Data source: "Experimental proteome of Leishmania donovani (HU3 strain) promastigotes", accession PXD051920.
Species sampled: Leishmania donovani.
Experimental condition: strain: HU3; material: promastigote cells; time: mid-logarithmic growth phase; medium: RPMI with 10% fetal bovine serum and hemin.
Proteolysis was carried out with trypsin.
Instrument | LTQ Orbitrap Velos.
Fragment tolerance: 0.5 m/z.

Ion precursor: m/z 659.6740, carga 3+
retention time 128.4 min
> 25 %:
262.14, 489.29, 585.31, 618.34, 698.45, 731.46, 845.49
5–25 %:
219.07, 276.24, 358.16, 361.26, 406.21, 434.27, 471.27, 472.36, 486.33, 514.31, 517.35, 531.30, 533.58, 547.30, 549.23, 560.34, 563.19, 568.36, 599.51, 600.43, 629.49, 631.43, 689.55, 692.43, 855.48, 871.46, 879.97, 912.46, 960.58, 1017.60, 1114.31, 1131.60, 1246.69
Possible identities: {"VKDEIIFDGNDLEQVSR": "high"}
Modifications: none; Error: +7.6 ppm; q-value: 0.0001
Labelled peaks: 262.14 [y2], 361.26 [y3], 471.27 [y4-H2O], 489.29 [y4], 568.36 [b5-NH3], 585.31 [b5], 600.43 [y5-H2O], 618.34 [y5], 631.43 [y11-H2O^2+], 698.45 [b6], 731.46 [y6], 845.49 [b7], 960.58 [b8 or y8], 1017.60 [b9 or y9], 1131.60 [b10], 1246.69 [b11]